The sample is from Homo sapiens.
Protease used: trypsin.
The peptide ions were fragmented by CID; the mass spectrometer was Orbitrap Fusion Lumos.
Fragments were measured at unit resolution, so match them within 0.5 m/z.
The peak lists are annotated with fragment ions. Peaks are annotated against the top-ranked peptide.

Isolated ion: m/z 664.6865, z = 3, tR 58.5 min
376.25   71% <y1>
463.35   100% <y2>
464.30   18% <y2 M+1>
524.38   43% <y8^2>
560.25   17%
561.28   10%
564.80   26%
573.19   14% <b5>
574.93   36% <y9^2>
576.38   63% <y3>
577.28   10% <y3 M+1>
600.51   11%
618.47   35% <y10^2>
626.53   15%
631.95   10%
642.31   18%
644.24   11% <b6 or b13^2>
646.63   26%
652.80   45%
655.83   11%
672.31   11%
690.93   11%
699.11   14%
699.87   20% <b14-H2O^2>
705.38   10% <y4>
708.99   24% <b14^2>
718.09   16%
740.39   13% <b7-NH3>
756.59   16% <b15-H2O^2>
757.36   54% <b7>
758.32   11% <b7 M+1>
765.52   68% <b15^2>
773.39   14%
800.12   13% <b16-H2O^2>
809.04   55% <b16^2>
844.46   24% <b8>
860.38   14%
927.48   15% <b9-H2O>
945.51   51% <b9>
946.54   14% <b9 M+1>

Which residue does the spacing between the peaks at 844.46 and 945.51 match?
The spacing of 101.05 matches threonine (T), whose residue mass is 101.05.

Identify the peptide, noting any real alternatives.
QNQTTAISTPASSEISK(tmt) (99%)

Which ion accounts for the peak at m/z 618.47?
m/z 618.47 represents y10^2, namely the last 10 residues (STPASSEISK), charge 2+.

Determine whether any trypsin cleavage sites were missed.
No missed cleavages.

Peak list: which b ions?
b5, b7, b8, b9, b14, b15 and b16.